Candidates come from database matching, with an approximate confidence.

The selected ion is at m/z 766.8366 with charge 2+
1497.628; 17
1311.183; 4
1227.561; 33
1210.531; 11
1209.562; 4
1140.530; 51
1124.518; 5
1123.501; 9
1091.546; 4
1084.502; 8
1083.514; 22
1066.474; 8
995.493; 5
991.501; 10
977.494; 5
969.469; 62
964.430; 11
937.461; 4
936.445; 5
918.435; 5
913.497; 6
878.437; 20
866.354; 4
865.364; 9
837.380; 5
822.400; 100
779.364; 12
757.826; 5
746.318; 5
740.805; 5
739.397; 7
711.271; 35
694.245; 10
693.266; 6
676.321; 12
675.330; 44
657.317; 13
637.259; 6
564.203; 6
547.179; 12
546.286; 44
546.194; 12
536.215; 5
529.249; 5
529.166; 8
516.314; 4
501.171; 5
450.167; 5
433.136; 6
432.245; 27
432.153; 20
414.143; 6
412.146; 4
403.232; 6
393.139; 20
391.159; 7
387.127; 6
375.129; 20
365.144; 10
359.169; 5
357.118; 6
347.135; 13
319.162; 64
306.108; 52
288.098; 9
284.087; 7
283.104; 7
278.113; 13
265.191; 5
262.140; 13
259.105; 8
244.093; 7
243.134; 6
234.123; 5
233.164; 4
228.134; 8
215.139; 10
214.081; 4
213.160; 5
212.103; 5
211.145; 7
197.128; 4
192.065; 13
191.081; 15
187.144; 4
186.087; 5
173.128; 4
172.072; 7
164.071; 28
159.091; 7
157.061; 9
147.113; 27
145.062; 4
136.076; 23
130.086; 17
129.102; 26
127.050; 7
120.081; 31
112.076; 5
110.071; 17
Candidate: [+27.9949]-YNSGNFFENLGDK [moderate, 80%] or something unlisted [very low, 20%]
Observed mass: 1531.659 Da
Labelled peaks: 120.08 (F immonium), 127.05 (int(SG-H2O)), 129.10 (y1-H2O+), 130.09 (y1-NH3+), 136.08 (Y immonium), 145.06 (int(SG)), 147.11 (y1+), 164.07 (a1+), 172.07 (int(GN)), 192.07 (b1+), 228.13 (int(NL)), 244.09 (int(EN)), 259.11 (int(NSG)), 262.14 (y2+), 278.11 (a2+), 288.10 (b2-H2O+), 306.11 (b2+), 319.16 (y3+), 365.14 (a3+), 375.13 (b3-H2O+), 391.16 (int(FEN)), 393.14 (b3+), 432.15 (b4-H2O+), 432.25 (y4+), 433.14 (b4-NH3+), 450.17 (b4+), 546.19 (b5-H2O+), 546.29 (y5+), 547.18 (b5-NH3+), 564.20 (b5+), 657.32 (y6-H2O+), 675.33 (y6+), 693.27 (b6-H2O+), 694.25 (b6-NH3+), 711.27 (b6+), 757.83 (precursor-H2O++), 822.40 (y7+), 969.47 (y8+), 1066.47 (y9-NH3+), 1083.51 (y9+), 1123.50 (y10-NH3+), 1140.53 (y10+), 1209.56 (y11-H2O+), 1210.53 (y11-NH3+), 1227.56 (y11+)

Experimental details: The sample comes from Flavobacterium johnsoniae. enzyme=trypsin. The instrument used was Q Exactive Plus. These are deconvoluted peaks, so an ion of higher charge, the precursor included, can appear at its 1+ m/z.